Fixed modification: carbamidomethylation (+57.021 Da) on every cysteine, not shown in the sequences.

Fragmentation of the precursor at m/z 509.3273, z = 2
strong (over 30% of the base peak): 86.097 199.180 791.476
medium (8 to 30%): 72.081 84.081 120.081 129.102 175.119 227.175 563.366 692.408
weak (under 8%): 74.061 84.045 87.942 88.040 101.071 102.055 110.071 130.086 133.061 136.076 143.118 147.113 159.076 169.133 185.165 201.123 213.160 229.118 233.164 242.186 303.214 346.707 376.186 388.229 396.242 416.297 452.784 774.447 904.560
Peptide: LIVEFLKR - secure
PTMs: none
Formula: C49H84N12O11
Error: +1.8 ppm
Share of listed intensity explained: 85%
Backbone bonds with an ion: 7 of 7
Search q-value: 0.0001
Source protein: Cytosol non-specific dipeptidase (pepD_2, A0AAQ2UDT3)
Residues: 476-483
Observed mass: 1016.640 Da
Order not shown by the fragments: none
Peak annotations:
mz,ion
175.119,y1
303.214,y2
416.297,y3
563.366,y4
692.408,y5
346.707,y5²⁺
791.476,y6
396.242,y6²⁺
904.560,y7
452.784,y7²⁺
227.175,b2
774.447,y6-NH3
199.180,a2
185.165,internal-IV-CO
201.123,internal-VE-CO
213.160,internal-IV
229.118,internal-VE
242.186,internal-LK
376.186,internal-VEF
72.081,imm V
84.045,imm E-H2O
84.081,imm K-NH3
86.097,imm L/I
102.055,imm E
120.081,imm F

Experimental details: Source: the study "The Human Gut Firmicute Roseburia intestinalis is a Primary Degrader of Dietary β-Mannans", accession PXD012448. Origin (species): Roseburia intestinalis L1-82. Experimental condition: strain: L1-82; genome: PRJNA30005; medium: YCFA with 0.5% glucose; time: mid-exponential phase. Protein cleavage by trypsin. Instrument = Q Exactive; fragmentation = HCD.